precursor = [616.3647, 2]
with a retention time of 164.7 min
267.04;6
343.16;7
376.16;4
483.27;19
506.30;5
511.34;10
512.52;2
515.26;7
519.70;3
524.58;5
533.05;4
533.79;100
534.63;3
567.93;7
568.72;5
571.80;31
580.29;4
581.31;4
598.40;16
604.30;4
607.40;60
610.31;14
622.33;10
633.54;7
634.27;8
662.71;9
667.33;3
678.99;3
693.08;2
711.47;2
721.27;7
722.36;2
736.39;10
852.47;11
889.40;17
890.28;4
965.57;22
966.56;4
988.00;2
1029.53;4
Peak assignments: [(267.04, "y2"), (343.16, "b1"), (483.27, "a3"), (511.34, "b3"), (512.52, "b3 isotope"), (604.30, "y6-H2O"), (607.40, "p-H2O++"), (610.31, "b4"), (622.33, "y6"), (667.33, "b5"), (721.27, "y7"), (722.36, "y7 isotope"), (852.47, "b7"), (889.40, "y9"), (890.28, "y9 isotope"), (965.57, "b8"), (966.56, "b8 isotope")]
Candidate sequences:
  (+229.16)-LPAVGGQLTF (firm, 99%)
PTMs: a TMT 6/10/11-plex tag on the N-terminus | Precursor mass error: -2.2 ppm | Explained intensity: 45% | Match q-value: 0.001 | Termini: one end was not made by the enzyme | Stretches of unproven order: P2-A3, G6-Q7, T9-F10

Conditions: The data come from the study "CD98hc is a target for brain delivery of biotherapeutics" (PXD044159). This one is from Homo sapiens. Protease: trypsin. Instrument = Orbitrap Fusion; fragmentation = CID. Fragments were measured at unit resolution, so match them within 0.5 m/z.